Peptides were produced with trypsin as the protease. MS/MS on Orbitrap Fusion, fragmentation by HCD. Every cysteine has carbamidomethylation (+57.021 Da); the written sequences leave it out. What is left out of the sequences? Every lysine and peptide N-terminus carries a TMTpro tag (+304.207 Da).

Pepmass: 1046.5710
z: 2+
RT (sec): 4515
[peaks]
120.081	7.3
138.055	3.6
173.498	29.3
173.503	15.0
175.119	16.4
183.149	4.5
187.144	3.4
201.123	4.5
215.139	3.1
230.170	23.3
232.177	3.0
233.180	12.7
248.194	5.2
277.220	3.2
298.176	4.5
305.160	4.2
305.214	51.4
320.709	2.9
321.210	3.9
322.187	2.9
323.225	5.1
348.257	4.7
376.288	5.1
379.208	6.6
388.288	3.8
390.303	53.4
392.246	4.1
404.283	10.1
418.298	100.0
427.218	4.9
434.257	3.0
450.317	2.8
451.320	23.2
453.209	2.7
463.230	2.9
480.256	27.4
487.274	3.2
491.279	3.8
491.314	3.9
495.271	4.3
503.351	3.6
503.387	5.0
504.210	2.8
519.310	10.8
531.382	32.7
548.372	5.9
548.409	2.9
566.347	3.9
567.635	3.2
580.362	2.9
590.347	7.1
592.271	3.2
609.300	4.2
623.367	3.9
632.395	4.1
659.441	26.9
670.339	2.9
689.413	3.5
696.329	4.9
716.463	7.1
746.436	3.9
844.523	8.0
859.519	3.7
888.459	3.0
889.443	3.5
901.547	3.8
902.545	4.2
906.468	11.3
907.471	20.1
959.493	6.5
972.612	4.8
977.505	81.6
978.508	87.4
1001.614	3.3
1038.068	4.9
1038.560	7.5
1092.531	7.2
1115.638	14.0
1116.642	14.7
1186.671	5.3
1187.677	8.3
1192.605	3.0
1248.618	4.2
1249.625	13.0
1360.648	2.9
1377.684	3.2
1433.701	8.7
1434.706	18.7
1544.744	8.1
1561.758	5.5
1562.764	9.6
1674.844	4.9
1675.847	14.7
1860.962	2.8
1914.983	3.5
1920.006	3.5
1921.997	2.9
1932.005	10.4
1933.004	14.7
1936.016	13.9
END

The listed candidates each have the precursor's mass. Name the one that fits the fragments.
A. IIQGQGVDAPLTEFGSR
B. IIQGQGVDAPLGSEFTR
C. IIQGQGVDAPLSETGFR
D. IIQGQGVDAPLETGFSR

The peptide is IIQGQGVDAPLSETGFR (C). Number of matched b and y ions: 17 for A, 17 for B, 21 for C and 17 for D.

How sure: 0.99
Fragment ions: y1+ at 175.119 | y2+ at 322.187 | y3+ at 379.208 | y4+ at 480.256 | y5+ at 609.300 | y6+ at 696.329 | y8+ at 906.468 | y9+ at 977.505 | y10+ at 1092.531 | y12+ at 1248.618 | y14+ at 1433.701 | y15+ at 1561.758 | y16+ at 1674.844 | b1+ at 418.298 | b2+ at 531.382 | b3+ at 659.441 | b4+ at 716.463 | b5+ at 844.523 | b6+ at 901.547 | b8+ at 1115.638 | b9+ at 1186.671 | y2-NH3+ at 305.160 | y4-NH3+ at 463.230 | y5-NH3+ at 592.271 | y8-H2O+ at 888.459 | y8-NH3+ at 889.443 | y9-H2O+ at 959.493 | y15-NH3+ at 1544.744 | a1+ at 390.303 | a2+ at 503.387 | int LS at 201.123 | int PLS at 298.176 | int PLSE at 427.218 | immonium F at 120.081 | intact tag at 305.214 | b6+ 13C at 902.545 | y9+ 13C at 978.508 | b8+ 13C at 1116.642 | y15+ 13C at 1562.764